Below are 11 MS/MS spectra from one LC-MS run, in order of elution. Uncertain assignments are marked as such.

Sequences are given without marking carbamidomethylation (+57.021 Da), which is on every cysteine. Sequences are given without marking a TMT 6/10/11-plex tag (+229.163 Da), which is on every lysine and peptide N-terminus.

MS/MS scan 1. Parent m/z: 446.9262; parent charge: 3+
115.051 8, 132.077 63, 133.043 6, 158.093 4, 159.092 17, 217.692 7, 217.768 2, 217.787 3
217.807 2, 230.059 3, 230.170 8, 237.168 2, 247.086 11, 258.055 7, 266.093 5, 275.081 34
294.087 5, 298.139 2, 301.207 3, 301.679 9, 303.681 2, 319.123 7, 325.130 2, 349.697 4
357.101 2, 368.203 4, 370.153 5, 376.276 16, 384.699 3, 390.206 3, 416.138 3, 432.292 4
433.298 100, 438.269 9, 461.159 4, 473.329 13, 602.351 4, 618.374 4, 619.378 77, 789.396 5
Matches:
* AHPAEMPK, probability 90%
Theoretical neutral mass: 1337.7531 Da; Intensity explained: 12%; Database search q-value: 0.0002; Measured neutral mass: 1337.757 Da; Order not fixed by the main ion series: P3-A4
Fragment ions:
230.17,cleaved tag
237.17,y2(2+)
301.21,b1
303.68,b4(2+)
368.20,b5(2+)
376.28,y1
438.27,b2
473.33,y2

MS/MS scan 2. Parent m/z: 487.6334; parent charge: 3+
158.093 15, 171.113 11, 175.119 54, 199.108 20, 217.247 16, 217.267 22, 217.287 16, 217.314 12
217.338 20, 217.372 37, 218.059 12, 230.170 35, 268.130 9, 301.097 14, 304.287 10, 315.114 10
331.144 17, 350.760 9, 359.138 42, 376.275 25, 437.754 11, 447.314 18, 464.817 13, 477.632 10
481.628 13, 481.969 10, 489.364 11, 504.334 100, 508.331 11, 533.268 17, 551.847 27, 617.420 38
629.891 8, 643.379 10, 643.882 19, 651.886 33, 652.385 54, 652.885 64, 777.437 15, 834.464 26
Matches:
* LKVESSPSR, probability 99%
Theoretical neutral mass: 1459.8764 Da; Intensity explained: 21%; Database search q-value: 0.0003; Measured neutral mass: 1459.878 Da; Order not fixed by the main ion series: L1-K2, V3-E4, P7-S8
Fragment ions:
158.09,y1-NH3
175.12,y1
230.17,cleaved tag
350.76,b2(2+)
464.82,b4(2+)
481.63,parent-H2O(3+)
508.33,b5(2+)
533.27,y5
551.85,b6(2+)

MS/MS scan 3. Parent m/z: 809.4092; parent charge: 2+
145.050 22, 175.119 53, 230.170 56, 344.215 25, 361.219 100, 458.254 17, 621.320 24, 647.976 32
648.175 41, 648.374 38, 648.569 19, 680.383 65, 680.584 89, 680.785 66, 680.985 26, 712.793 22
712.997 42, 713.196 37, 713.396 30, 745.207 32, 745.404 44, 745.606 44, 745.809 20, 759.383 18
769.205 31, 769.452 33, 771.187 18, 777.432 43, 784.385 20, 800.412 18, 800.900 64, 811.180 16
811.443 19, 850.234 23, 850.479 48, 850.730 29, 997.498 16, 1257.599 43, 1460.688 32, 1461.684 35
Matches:
* NNYYGTSIDSVR, probability 99%
Theoretical neutral mass: 1616.7997 Da; Intensity explained: 29%; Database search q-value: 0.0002; Measured neutral mass: 1616.804 Da; Order not fixed by the main ion series: G5-D9, S10-V11
Fragment ions:
175.12,y1
230.17,cleaved tag
344.22,b1
361.22,y3
458.25,b2
621.32,b3
784.39,b4
800.90,parent-NH3(2+)
997.50,y9
1257.60,b9

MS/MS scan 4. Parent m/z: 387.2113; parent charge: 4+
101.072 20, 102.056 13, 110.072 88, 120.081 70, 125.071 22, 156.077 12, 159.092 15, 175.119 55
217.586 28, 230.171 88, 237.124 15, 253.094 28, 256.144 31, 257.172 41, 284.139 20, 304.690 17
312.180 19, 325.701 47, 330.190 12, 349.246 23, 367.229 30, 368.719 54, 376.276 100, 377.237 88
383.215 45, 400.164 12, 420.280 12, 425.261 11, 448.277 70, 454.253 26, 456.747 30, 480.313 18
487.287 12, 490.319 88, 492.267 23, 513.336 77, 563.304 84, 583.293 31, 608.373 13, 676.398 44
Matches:
* FADAFDHHK, probability 99%
Theoretical neutral mass: 1544.8142 Da; Intensity explained: 60%; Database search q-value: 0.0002; Measured neutral mass: 1544.816 Da; Order not fixed by the main ion series: none
Fragment ions:
110.07,imm. H
120.08,imm. F
230.17,cleaved tag
253.09,int(DH)
257.17,y2(2+)
325.70,y3(2+)
349.25,a1
376.28,y1
377.24,b1
383.22,y4(2+)
400.16,int(FDH)
420.28,a2
448.28,b2
456.75,y5(2+)
492.27,y6(2+)
513.34,y2
563.30,b3

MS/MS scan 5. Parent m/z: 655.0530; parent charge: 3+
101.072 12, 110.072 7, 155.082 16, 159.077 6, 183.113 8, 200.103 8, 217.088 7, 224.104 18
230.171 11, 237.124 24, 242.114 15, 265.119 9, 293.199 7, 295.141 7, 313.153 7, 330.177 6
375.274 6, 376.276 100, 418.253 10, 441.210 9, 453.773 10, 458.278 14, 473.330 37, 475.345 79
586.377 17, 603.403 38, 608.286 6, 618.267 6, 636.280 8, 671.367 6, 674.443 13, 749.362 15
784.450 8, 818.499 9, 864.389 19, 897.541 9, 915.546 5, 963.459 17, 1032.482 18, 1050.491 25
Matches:
* HLLNQAVGEEAVPK, probability 90%
Theoretical neutral mass: 1962.1304 Da; Intensity explained: 29%; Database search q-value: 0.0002; Measured neutral mass: 1962.137 Da; Order not fixed by the main ion series: H1-Q5, V7-V12
Fragment ions:
101.07,imm. Q
110.07,imm. H
230.17,cleaved tag
376.28,y1
418.25,b5(2+)
453.77,b6(2+)
473.33,y2

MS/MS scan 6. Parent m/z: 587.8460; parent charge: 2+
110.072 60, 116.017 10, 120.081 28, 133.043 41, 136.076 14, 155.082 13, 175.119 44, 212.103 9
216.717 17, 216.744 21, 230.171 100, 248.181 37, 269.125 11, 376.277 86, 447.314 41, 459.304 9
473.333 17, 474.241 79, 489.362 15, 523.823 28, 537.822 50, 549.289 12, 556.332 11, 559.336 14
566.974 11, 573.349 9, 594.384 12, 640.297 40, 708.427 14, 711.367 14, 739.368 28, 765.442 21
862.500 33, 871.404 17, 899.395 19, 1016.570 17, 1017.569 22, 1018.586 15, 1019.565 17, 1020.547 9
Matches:
* GILTSPMAR, probability 65%
* another sequence or form, probability 35%
Measured neutral mass: 1173.677 Da
Fragment ions:
175.12,y1
230.17,cleaved tag
474.24,y4
Likely also present: YSCVCPGGGFAK/3 at m/z 587.64, with y1 376.28, y2 447.31, y3 594.38, b3 640.30, y5 708.43, b4 739.37, y6 765.44, y7 862.50, b5 899.40

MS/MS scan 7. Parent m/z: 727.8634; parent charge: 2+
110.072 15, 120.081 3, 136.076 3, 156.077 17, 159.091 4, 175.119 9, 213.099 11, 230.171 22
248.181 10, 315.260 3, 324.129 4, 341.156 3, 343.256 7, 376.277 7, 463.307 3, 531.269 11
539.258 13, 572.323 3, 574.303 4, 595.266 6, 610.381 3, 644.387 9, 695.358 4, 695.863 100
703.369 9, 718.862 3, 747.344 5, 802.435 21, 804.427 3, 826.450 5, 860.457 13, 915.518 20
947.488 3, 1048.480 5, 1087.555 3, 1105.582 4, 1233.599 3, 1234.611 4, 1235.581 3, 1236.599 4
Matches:
* LSVDTDSWM(ox)R, probability 90%
Theoretical neutral mass: 1453.7074 Da; Intensity explained: 51%; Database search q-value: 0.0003; Measured neutral mass: 1453.712 Da; Order not fixed by the main ion series: S2-D4, T5-D6, W8-M9
Fragment ions:
159.09,imm. W
175.12,y1
230.17,cleaved tag
315.26,a1
343.26,b1
531.27,y4-CH4SO
595.27,y4
644.39,b4
695.86,parent-CH4SO(2+)
718.86,parent-H2O(2+)
747.34,y6-CH4SO
860.46,b6
947.49,b7

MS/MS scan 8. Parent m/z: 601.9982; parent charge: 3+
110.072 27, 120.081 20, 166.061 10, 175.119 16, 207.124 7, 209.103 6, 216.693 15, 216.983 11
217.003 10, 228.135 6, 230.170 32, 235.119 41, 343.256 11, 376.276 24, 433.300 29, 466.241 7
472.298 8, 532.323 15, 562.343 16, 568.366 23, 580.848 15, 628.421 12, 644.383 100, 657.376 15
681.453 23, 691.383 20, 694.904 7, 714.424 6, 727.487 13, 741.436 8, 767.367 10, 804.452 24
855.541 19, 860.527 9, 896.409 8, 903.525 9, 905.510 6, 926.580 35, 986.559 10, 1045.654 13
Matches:
* GPALLVQESVDYQR, probability 90%
Theoretical neutral mass: 1802.9730 Da; Intensity explained: 17%; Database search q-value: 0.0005; Measured neutral mass: 1802.973 Da; Order not fixed by the main ion series: G1-L4, V6-Q7, S9-D11, Y12-Q13
Fragment ions:
175.12,y1
230.17,cleaved tag
466.24,y3
568.37,b4
681.45,b5
767.37,y6
896.41,y7

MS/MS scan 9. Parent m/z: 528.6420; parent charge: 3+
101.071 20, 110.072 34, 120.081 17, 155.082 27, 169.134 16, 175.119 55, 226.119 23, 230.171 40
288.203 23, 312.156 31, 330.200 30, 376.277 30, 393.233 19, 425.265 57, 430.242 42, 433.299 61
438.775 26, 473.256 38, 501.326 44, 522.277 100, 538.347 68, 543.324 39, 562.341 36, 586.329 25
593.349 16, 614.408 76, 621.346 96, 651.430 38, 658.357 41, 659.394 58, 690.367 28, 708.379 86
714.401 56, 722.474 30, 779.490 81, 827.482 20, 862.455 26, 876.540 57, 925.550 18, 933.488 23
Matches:
* YEVSPGALLHLR, probability 99%
Theoretical neutral mass: 1582.9034 Da; Intensity explained: 58%; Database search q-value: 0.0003; Measured neutral mass: 1582.904 Da; Order not fixed by the main ion series: none
Fragment ions:
110.07,imm. H
155.08,int(PG)
175.12,y1
226.12,int(PGA)
230.17,cleaved tag
288.20,y2
393.23,b1
425.27,y3
438.78,y8(2+)
522.28,b2
538.35,y4
593.35,a3
621.35,b3
651.43,y5
690.37,b4-H2O
708.38,b4
722.47,y6
779.49,y7
862.46,b6
876.54,y8
933.49,b7

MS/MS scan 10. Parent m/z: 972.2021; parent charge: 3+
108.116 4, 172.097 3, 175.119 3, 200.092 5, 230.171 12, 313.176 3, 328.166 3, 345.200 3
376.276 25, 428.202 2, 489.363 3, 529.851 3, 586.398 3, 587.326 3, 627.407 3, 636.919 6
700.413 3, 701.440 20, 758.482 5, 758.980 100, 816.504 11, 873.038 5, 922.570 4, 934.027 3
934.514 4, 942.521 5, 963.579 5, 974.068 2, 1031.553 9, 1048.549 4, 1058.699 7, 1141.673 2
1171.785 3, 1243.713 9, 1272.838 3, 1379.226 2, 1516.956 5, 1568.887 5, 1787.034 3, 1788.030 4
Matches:
* DLELFSNPFSFKPEYAPISVR, probability 90%
Theoretical neutral mass: 2913.5682 Da; Intensity explained: 16%; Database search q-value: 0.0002; Measured neutral mass: 2913.584 Da; Order not fixed by the main ion series: L2-E3, F5-S6, P8-K12, P13-V20
Fragment ions:
175.12,y1
230.17,cleaved tag
345.20,b1
587.33,b3
700.41,b4
934.03,y14(2+)
934.51,b6
942.52,b12(2+)
1031.55,y9
1048.55,b7

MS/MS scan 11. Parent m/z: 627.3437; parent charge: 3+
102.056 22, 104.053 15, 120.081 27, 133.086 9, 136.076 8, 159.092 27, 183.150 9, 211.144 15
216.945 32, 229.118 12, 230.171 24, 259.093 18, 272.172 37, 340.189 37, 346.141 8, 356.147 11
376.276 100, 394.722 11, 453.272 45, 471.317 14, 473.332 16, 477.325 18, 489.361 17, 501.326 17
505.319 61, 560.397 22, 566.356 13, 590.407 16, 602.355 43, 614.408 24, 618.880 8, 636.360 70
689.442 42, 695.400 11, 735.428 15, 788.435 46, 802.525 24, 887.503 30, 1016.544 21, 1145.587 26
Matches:
* LQMWVEEVMEK, probability 99%
Theoretical neutral mass: 1878.9989 Da; Intensity explained: 53%; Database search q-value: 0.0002; Measured neutral mass: 1879.009 Da; Order not fixed by the main ion series: L1-Q2
Fragment ions:
102.06,imm. E
104.05,imm. M
159.09,imm. W
229.12,int(VE)
230.17,cleaved tag
259.09,int(EE)
376.28,y1
471.32,b2
505.32,y2
602.36,b3
636.36,y3
735.43,y4
788.44,b4
887.50,b5
1016.54,b6
1145.59,b7

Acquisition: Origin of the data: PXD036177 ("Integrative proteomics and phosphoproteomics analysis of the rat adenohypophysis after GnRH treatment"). Sample origin: Rattus norvegicus. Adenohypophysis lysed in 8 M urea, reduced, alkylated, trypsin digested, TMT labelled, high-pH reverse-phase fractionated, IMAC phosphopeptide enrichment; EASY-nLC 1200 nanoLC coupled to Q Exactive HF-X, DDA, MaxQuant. Sample details: material: adenohypophysis; multiplexed conditions: negative control and GnRH (gonadorelin) treated. The proteins underwent trypsin digestion. The experiment used HCD for fragmentation.